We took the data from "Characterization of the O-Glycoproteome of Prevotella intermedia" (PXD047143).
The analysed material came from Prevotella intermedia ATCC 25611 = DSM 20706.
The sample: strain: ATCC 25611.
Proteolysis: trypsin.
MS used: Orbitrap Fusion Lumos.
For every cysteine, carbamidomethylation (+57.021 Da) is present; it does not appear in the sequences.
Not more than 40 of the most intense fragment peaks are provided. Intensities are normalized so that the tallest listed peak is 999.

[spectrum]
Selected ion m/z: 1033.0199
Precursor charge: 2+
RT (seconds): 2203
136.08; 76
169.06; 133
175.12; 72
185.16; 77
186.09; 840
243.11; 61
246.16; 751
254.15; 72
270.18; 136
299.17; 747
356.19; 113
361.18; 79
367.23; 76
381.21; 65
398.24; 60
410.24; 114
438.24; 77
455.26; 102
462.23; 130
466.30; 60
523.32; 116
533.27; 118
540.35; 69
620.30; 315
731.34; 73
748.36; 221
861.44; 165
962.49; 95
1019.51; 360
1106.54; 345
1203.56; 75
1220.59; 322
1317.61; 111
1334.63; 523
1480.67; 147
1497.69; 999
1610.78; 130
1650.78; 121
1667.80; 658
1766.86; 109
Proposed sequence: GQLVGIYNNSGTLQSATDAR
Assignment confidence: 99%
Other contenders: none found
Elemental formula: C86H141N27O32 | Monoisotopic mass: 2064.0236 Da | Intensity explained: 91% | Precursor neutral mass: 2064.025 Da | Stretches of unproven order: G1-Q2
Assignments:
* 175.12 = y1
* 246.16 = y2
* 361.18 = y3
* 462.23 = y4
* 533.27 = y5
* 620.30 = y6
* 748.36 = y7
* 861.44 = y8
* 962.49 = y9
* 1019.51 = y10
* 1106.54 = y11
* 1220.59 = y12
* 1334.63 = y13
* 1497.69 = y14
* 1610.78 = y15
* 1667.80 = y16
* 1766.86 = y17
* 186.09 = b2
* 299.17 = b3
* 398.24 = b4
* 455.26 = b5
* 731.34 = y7-NH3
* 1203.56 = y12-NH3
* 1317.61 = y13-NH3
* 1480.67 = y14-NH3
* 1650.78 = y16-NH3
* 169.06 = b2-NH3
* 381.21 = b4-NH3
* 438.24 = b5-NH3
* 270.18 = internal-LVG
* 136.08 = imm(Y)